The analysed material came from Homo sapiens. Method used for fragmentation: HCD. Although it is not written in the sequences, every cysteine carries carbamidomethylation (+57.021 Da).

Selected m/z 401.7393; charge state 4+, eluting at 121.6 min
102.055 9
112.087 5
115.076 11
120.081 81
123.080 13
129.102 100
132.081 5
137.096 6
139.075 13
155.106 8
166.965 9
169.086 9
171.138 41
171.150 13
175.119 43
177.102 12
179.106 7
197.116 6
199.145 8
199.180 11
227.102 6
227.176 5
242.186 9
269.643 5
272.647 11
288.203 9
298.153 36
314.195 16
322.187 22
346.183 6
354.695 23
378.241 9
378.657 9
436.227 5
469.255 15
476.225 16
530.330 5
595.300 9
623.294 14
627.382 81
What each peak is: y1 175.119, y2 288.203, y4 530.330, y5 627.382, y5++ 314.195, y6++ 378.241, b4 476.225, b5 623.294, a2 177.102, a5 595.300, imm. E 102.055, imm. R-NH3 112.087, imm. F 120.081
Rank 1: GFRDFLLKPELLR (confident)
Modifications: none; Elemental formula: C76H122N20O18; Explained intensity: 43%; Backbone bonds with an ion: 7 of 12; Precursor neutral mass: 1602.928 Da